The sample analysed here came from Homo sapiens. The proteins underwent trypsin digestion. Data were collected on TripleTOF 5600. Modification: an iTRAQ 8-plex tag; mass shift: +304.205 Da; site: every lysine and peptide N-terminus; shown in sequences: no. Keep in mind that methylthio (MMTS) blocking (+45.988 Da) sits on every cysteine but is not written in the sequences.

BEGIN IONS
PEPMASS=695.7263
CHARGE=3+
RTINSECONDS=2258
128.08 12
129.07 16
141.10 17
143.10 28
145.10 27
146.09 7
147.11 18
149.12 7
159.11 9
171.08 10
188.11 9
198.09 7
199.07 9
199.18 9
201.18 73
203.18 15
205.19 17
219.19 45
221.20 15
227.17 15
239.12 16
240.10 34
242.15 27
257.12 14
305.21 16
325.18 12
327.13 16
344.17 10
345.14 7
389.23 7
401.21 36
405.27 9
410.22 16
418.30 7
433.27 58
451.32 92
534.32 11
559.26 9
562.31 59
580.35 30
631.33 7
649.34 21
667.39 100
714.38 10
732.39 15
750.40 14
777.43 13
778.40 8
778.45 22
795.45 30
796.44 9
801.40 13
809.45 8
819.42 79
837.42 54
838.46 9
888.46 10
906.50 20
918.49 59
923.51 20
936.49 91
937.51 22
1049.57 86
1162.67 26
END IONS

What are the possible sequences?
QESTSVLLQQSEK, confident

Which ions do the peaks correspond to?
int LL (227.17) | int LQ (242.15) | int QQ (257.12) | whole tag (305.21) | y4-H2O++ (389.23) | a1 (405.27) | b1 (433.27) | y1 (451.32) | a2 (534.32) | b2 (562.31) | y2 (580.35) | b3-H2O (631.33) | b3 (649.34) | y3 (667.39) | b4-H2O (732.39) | b4 (750.40) | y4-H2O (777.43) | y4 (795.45) | b5-H2O (819.42) | b5 (837.42) | b6-H2O (918.49) | y5 (923.51) | b6 (936.49) | b7 (1049.57) | b8 (1162.67)

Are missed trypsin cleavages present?
No.

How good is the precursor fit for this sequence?
That is an error of -0.2 ppm, since the calculated m/z is 695.7264.